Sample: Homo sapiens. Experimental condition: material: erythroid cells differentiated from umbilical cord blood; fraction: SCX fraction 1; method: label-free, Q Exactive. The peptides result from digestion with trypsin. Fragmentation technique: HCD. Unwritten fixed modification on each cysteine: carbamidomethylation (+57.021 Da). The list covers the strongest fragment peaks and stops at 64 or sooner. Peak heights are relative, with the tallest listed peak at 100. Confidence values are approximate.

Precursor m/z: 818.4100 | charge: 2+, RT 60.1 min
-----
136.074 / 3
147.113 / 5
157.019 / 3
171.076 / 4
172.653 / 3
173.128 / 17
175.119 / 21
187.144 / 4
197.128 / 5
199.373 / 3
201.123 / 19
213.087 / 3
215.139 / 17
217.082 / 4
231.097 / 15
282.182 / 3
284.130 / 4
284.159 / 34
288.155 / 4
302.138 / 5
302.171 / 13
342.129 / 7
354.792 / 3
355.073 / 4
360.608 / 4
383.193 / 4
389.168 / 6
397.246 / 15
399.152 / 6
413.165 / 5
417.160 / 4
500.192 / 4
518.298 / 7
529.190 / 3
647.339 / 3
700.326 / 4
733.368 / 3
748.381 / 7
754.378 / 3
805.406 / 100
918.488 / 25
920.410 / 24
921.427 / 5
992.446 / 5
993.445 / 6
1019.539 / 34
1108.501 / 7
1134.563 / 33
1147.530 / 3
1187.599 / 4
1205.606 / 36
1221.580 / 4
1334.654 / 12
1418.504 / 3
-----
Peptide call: ISTQ(+0.98)ADTIGTETLER - 0.95
Modifications: deamidation on Q4
Chemical formula: C67H114N18O29
Precursor mass error: +3.4 ppm
Bond coverage: 11 of 14
Residues whose order the peaks leave open: I1-S2, T12-E14
Labelled peaks: 173.128 -> a2; 175.119 -> y1; 187.144 -> TI-CO internal; 197.128 -> TI-H2O internal; 201.123 -> b2; 213.087 -> TQ(+0.98)-H2O internal; 215.139 -> TI internal; 217.082 -> DT internal; 231.097 -> TQ(+0.98) internal; 284.159 -> b3-H2O; 302.138 -> TQ(+0.98)A internal; 302.171 -> b3; 389.168 -> STQ(+0.98)A internal; 417.160 -> TQ(+0.98)AD internal; 518.298 -> y4; 647.339 -> y5; 748.381 -> y6; 805.406 -> y7; 918.488 -> y8; 1019.539 -> y9; 1134.563 -> y10; 1187.599 -> y11-H2O; 1205.606 -> y11; 1334.654 -> y12